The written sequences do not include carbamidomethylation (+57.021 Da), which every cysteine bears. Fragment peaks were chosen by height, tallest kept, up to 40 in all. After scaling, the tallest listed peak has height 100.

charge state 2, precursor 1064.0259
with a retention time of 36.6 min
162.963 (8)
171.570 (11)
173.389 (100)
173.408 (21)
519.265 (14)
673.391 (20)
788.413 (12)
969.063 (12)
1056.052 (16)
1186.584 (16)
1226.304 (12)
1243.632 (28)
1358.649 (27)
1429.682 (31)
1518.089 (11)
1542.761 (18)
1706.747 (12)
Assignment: VEAGDLLADGPATQ(deam)N(deam)GELGLGK, probable, 85% / other, unlikely, 15%
Mods: deamidation on Q14 and deamidation on N15
Chemical formula: C90H147N23O36
Mass error: -0.3 ppm
Matched intensity: 41%
Cleavages seen: 7 of 21
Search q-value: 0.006
Observed mass: 2126.037 Da
Residues whose order the peaks leave open: V1-L6, P11-Q14, G16-K22
Fragment matches:
mz,ion
1429.682,y15
1243.632,y13
1358.649,y14
673.391,y7
1542.761,y16
1186.584,y12
788.413,y8

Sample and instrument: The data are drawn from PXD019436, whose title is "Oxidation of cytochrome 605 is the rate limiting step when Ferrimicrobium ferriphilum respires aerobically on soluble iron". The biological source of the sample is Ferrimicrobium acidiphilum DSM 19497. Sample details: run type: fraction series; strain: DSM 19497; material: cells; fraction: basic reverse phase fraction 05. Proteins were proteolysed with trypsin. Instrument and fragmentation method: Orbitrap Fusion, HCD.